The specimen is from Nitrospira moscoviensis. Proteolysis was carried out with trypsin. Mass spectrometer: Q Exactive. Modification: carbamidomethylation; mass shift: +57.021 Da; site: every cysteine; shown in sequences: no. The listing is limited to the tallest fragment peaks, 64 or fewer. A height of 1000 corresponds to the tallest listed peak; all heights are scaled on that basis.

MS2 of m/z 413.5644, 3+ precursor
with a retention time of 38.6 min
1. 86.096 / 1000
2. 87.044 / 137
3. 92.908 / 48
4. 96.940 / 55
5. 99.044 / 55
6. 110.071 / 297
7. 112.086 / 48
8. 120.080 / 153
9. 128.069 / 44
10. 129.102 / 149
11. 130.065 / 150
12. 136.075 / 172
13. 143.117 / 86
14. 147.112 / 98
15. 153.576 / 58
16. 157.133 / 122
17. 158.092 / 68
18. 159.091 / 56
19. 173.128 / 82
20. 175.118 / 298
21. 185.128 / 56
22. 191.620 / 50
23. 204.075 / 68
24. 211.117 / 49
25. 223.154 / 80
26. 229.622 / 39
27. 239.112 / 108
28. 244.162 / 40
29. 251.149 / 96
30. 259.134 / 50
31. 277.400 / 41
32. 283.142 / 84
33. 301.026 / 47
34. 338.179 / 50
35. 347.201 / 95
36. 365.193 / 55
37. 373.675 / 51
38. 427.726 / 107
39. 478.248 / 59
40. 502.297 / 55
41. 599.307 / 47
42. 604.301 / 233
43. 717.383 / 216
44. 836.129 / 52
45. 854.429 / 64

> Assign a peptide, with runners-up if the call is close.
LAVTHLSLNDR (0.99)

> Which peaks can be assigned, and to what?
* 86.096 = immonium L/I
* 110.071 = immonium H
* 112.086 = immonium R-NH3
* 157.133 = a2
* 158.092 = y1-NH3
* 175.118 = y1
* 185.128 = b2
* 211.117 = internal TH-CO
* 223.154 = internal HL-CO
* 239.112 = internal TH
* 251.149 = internal HL
* 338.179 = internal VTH
* 427.726 = y7++
* 478.248 = y8++
* 604.301 = y5
* 717.383 = y6

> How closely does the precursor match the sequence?
Theoretical m/z 413.5666; mass error -5.3 ppm.